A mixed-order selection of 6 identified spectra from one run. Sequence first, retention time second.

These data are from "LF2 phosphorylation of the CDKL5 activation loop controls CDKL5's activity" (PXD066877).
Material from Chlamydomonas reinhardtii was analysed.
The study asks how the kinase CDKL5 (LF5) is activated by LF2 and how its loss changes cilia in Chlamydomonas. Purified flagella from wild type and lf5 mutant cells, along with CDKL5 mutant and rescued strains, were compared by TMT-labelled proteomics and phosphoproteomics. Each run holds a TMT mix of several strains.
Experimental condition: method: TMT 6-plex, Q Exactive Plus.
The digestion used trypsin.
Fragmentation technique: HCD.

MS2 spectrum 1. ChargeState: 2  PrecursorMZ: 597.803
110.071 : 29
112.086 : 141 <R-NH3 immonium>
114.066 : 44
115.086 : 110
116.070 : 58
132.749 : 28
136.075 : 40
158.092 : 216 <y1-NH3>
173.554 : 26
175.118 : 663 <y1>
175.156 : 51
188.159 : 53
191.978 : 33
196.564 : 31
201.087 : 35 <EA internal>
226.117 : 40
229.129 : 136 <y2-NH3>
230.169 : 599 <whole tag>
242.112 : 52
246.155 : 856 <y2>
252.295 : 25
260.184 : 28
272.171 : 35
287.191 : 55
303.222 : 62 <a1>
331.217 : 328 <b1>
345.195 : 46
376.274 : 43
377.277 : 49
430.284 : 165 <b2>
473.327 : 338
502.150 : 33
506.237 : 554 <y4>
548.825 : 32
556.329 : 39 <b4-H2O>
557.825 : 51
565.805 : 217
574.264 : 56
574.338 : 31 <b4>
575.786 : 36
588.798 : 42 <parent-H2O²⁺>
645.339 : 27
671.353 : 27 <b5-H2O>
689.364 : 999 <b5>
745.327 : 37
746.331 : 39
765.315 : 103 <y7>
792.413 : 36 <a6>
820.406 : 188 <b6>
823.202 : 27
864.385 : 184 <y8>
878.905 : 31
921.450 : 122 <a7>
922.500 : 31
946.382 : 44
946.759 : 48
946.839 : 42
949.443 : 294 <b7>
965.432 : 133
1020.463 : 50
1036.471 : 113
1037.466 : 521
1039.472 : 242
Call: [+229.1629]-TVGSDMEAR, 0.99
Eluted at 146.4 min

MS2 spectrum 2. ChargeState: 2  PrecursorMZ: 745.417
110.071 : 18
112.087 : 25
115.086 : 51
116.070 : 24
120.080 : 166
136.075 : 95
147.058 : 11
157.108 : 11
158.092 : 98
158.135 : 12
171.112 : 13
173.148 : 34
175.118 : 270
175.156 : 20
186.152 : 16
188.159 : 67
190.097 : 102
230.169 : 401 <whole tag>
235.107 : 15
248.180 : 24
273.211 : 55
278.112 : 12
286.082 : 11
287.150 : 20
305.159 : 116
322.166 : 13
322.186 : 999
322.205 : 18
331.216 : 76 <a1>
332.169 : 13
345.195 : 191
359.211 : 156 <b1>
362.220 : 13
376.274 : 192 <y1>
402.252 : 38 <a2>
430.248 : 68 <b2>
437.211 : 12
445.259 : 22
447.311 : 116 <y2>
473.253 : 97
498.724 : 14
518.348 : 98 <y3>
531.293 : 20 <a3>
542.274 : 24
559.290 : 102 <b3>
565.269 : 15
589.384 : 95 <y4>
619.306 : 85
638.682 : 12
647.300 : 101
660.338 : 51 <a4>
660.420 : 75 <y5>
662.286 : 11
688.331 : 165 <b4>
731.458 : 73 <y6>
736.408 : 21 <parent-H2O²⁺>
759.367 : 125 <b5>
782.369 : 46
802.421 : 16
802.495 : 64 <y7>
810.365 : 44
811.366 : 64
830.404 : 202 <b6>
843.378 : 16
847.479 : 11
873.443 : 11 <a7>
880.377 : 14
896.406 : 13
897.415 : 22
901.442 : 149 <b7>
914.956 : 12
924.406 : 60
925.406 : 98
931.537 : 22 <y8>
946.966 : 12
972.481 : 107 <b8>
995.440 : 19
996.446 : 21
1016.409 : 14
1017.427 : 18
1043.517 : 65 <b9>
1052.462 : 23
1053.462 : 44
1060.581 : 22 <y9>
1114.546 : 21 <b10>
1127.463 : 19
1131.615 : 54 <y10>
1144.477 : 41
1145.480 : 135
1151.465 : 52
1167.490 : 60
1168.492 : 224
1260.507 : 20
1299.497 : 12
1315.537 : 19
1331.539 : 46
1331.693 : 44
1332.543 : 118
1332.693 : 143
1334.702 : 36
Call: [+229.1629]-EAEEAAAAAAK[+229.1629], 0.99
Eluted at 193.9 min

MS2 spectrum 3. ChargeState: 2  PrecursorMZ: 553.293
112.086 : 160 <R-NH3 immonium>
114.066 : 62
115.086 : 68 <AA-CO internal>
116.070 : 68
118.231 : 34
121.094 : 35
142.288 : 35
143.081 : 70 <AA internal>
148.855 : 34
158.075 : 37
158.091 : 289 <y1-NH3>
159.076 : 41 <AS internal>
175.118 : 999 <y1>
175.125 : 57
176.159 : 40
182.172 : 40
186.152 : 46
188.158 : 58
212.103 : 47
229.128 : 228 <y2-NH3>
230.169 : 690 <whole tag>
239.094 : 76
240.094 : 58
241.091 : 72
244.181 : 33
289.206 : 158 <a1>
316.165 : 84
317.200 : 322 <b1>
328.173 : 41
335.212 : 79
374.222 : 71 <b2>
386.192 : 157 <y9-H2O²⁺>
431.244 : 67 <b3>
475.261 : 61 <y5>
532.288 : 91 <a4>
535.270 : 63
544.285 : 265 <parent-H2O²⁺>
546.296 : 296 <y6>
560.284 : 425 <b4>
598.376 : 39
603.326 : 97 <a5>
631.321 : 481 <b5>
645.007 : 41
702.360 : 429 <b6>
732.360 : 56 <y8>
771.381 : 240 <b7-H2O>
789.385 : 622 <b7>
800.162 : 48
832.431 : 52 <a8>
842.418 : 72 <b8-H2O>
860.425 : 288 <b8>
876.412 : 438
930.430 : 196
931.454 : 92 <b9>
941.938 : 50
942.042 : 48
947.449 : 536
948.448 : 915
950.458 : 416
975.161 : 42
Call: [+229.1629]-SGGEAASAAR, 0.99
Eluted at 77.4 min

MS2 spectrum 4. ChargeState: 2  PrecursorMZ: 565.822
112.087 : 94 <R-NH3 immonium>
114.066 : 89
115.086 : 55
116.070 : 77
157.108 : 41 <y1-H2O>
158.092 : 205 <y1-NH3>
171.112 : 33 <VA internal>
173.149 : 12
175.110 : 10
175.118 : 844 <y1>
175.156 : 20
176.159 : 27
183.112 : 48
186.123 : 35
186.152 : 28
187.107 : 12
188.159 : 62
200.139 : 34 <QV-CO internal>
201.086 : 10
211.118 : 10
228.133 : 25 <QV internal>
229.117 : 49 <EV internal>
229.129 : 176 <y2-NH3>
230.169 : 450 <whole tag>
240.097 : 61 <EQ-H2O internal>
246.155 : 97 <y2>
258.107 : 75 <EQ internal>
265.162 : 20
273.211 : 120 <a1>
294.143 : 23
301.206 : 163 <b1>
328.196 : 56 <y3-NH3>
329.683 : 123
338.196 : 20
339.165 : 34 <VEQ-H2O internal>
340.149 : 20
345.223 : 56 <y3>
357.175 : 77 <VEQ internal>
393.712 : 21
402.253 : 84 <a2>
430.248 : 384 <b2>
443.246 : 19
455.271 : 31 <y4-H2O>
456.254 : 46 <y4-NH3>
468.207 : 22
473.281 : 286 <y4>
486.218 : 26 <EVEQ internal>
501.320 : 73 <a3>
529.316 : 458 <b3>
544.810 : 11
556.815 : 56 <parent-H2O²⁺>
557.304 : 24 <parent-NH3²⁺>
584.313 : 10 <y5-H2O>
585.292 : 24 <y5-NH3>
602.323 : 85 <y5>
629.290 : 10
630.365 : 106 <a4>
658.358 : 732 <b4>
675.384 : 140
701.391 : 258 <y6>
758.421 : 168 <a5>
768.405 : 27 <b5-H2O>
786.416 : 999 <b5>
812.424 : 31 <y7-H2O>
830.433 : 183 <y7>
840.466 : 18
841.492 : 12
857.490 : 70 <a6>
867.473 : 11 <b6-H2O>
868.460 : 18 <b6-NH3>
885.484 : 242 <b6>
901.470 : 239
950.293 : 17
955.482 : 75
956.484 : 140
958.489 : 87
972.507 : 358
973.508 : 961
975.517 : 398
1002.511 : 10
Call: [+229.1629]-AEVEQVAR, 0.99
Eluted at 146.9 min

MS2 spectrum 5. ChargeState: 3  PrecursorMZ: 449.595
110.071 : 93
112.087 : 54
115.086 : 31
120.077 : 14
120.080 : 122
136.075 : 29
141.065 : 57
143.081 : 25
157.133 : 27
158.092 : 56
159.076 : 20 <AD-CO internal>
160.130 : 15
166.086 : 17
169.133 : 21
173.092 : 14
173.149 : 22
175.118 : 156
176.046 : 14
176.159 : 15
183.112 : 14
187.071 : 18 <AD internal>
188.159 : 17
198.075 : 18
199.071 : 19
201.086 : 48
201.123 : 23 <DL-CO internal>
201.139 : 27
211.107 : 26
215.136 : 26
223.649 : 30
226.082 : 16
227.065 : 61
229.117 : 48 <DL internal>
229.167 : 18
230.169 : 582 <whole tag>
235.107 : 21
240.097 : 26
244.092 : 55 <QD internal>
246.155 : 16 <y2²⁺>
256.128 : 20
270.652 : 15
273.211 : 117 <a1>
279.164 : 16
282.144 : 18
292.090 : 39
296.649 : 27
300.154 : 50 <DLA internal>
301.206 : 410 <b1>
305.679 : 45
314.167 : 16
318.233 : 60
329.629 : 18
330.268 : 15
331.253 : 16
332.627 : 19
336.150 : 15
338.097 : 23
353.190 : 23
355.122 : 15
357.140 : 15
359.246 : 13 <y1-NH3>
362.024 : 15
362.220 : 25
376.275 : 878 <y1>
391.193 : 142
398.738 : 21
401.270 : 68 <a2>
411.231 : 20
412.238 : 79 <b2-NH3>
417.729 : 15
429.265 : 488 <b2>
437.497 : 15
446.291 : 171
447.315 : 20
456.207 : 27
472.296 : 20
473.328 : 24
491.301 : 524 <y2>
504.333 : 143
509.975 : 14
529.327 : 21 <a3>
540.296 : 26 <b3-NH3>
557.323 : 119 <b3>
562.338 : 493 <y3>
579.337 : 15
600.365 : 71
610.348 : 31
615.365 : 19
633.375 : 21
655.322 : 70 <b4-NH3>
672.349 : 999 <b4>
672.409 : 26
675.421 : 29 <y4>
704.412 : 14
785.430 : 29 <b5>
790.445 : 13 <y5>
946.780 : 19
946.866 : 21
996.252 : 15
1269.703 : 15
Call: [+229.1629]-AQQDLADK[+229.1629], 0.99
Eluted at 173.1 min

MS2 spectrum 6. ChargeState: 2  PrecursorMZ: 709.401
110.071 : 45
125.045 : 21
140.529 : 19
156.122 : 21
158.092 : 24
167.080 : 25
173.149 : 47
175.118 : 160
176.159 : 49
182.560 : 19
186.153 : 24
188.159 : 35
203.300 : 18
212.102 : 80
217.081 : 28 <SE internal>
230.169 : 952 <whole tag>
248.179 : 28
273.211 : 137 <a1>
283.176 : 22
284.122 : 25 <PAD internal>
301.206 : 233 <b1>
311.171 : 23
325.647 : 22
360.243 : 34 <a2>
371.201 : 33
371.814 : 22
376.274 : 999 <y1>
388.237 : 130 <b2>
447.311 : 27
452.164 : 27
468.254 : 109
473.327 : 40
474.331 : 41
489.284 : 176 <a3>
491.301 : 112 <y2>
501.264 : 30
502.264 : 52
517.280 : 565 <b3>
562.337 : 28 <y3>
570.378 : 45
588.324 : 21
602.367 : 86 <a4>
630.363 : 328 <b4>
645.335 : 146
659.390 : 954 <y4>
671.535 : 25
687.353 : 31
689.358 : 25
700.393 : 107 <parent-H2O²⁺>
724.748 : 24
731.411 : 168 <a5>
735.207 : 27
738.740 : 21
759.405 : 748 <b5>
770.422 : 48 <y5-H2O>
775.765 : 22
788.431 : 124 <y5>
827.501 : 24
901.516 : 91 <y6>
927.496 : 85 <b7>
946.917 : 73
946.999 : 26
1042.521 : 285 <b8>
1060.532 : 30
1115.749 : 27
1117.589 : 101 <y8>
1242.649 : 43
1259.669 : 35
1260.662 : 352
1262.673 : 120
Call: [+229.1629]-ASELEPADK[+229.1629], 0.99
Eluted at 193.6 min